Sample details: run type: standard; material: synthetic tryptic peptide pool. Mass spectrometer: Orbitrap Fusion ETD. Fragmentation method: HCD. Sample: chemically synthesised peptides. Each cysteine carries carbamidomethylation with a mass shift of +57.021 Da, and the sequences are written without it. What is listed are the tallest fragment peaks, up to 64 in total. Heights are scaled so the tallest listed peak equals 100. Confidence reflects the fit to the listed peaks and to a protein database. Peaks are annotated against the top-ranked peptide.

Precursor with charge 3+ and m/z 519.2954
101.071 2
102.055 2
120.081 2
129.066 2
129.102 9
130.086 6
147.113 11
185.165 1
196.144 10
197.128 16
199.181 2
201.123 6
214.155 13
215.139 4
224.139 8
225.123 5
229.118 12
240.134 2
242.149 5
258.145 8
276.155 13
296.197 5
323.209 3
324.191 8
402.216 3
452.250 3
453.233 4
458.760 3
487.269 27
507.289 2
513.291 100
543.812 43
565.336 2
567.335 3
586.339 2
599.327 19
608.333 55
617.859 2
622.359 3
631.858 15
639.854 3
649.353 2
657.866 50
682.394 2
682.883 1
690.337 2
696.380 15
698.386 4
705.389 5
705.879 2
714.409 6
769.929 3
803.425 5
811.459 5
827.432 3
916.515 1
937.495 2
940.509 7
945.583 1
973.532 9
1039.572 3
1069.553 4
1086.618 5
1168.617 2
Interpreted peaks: y(1) +K 147.11, y(2) +E 276.16, y(5) +REE 690.34, y(6) +L 803.43, y(6)^2 402.22, y(7) +L 916.52, y(7)^2 458.76, y(8) +G 973.53, y(8)^2 487.27, y(9) +L 1086.62, y(9)^2 543.81, y(10)^2 +E 608.33, y(11)^2 +V 657.87, y(12)^2 +L 714.41, b(2) +QL 242.15, b(12)^2 705.39, y(1)-18 129.10, y(1)-17 130.09, y(2)-18 258.15, y(10)-18^2 599.33, y(11)-17^2 649.35, b(2)-18 224.14, b(2)-17 225.12, b(3)-18 323.21, b(3)-17 324.19, b(4)-18 452.25, b(4)-17 453.23, b(5)-18 565.34, b(6)-18 622.36, b(10)-18^2 567.34, b(11)-18^2 631.86, b(12)-18^2 696.38, a(1) 101.07, a(2) 214.16, prec-18^3 513.29, internal VE-28 201.12, internal VE 229.12, Imm-E 102.06, b(12)^2 13C 705.88
Best match: QLVELGLLREEEK [99%]
PTMs: none | Molecular formula: C68H118N18O23 | Calculated mass: 1554.8617 Da | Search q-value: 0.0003 | Observed mass: 1554.864 Da | Cleavage: one end was not made by the enzyme | Order taken from the database: R9-E11